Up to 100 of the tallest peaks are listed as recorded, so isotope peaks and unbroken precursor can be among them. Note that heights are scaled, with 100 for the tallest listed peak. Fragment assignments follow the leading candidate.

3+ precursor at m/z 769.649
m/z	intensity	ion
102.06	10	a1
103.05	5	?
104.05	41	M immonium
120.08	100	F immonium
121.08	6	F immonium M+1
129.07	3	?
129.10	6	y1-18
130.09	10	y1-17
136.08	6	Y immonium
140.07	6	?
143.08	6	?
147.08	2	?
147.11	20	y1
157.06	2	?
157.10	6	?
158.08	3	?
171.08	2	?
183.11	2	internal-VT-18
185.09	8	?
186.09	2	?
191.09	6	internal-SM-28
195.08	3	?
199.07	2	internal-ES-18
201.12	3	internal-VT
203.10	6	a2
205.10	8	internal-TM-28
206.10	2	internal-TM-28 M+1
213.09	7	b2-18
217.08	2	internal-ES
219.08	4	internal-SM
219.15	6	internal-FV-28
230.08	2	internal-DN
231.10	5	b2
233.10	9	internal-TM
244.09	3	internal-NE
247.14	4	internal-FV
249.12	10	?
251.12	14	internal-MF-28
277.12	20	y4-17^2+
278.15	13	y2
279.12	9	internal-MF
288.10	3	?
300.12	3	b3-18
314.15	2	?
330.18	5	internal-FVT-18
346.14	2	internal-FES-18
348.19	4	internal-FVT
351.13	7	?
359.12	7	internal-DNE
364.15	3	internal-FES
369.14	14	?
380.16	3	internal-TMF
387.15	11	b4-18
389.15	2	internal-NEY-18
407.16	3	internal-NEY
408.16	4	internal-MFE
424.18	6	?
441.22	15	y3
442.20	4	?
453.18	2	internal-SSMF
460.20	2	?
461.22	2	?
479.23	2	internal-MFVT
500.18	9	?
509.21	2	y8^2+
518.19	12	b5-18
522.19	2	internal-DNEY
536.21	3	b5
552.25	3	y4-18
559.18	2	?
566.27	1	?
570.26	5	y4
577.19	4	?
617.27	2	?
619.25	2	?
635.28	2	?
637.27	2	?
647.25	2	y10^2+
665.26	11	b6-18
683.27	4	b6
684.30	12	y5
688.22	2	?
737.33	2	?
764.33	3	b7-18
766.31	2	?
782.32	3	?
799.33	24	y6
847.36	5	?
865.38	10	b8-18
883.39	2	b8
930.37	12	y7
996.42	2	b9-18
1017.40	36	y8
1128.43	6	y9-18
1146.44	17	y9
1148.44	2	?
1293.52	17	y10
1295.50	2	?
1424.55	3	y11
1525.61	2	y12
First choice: ETSSMFVTMFESMDNEYMK, confident
Formula: C98H147N21O35S4 | Intensity explained: 81% | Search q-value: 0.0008 | Taxon: Bacillus subtilis | Residues the ladder does not order: E1-T2, S3-M5

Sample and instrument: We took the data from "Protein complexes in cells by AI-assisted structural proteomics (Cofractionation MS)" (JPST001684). The sample was taken from Bacillus subtilis subsp. subtilis str. 168. Recorded for this sample: strain: 168. Digestion: trypsin. The instrument was Q Exactive.